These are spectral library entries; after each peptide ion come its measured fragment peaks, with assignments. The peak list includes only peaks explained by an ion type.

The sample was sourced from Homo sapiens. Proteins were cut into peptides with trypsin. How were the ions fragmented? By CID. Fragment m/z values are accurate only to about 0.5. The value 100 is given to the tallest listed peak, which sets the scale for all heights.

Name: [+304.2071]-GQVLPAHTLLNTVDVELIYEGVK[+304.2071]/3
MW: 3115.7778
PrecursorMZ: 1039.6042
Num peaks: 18
451.35 55 y1
452.38 14 y1 M+1
550.38 12 y2
607.41 41 y3
608.41 15 y3 M+1
736.51 22 y4
882.83 39 b14++
899.63 63 y5
900.57 36 y5 M+1
932.38 36 b15++
996.93 51 b16++
1012.65 24 y6
1053.55 53 b17++
1110.06 100 b18++
1254.77 14 y8
1256.11 78 b20++
1468.89 11 y10
1470.01 12 y10 M+1
Reliability: 99%